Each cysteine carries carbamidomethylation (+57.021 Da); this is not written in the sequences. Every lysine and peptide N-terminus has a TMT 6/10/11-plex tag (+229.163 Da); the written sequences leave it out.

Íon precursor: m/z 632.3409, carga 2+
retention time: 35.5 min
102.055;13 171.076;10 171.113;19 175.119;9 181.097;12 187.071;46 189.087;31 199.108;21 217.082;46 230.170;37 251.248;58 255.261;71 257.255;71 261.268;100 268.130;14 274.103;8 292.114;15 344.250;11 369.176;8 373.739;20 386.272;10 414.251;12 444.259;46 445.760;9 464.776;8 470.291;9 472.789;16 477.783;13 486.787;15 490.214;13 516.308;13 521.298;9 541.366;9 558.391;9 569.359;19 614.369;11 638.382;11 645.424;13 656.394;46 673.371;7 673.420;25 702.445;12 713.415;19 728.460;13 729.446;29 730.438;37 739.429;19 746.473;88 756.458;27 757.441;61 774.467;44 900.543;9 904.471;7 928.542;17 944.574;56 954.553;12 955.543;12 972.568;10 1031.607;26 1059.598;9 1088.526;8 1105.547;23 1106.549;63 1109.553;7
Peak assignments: 292.114 y3, 490.214 y5, 386.272 b1, 673.420 b4, 774.467 b5, 972.568 b7, 486.787 b7²⁺, 1059.598 b8, 187.071 y2-H2O, 274.103 y3-H2O, 470.291 b2-NH3, 569.359 b3-NH3, 656.394 b4-NH3, 756.458 b5-H2O, 757.441 b5-NH3, 954.553 b7-H2O, 955.543 b7-NH3, 477.783 b7-H2O²⁺, 521.298 b8-H2O²⁺, 558.391 a3, 645.424 a4, 746.473 a5, 944.574 a7, 1031.607 a8, 102.055 E immonium, 230.170 tag ion
Putative IDs: {"RTVSTPTSEG": "99%"}
Mods: only the fixed ones
Molecular formula: C49[13C]4H91N14[15N]O20
Backbone bonds with an ion: 5 of 9
Organism: Mytilus galloprovincialis
Peptide ends: one end was not made by the enzyme
Residues whose order the peaks leave open: T2-S4, P6-T7, E9-G10

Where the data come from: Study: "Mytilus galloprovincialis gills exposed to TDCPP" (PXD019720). Species: Mytilus galloprovincialis. The sample: run type: fraction series; material: gills; mixed conditions: control, solvent control (acetone) and TDCPP 10 µg/L at 7 and 28 days; extract: high pH reversed-phase peptide fraction; fraction: fraction 2. Protease used: trypsin. Acquisition instrument: LTQ Orbitrap Elite.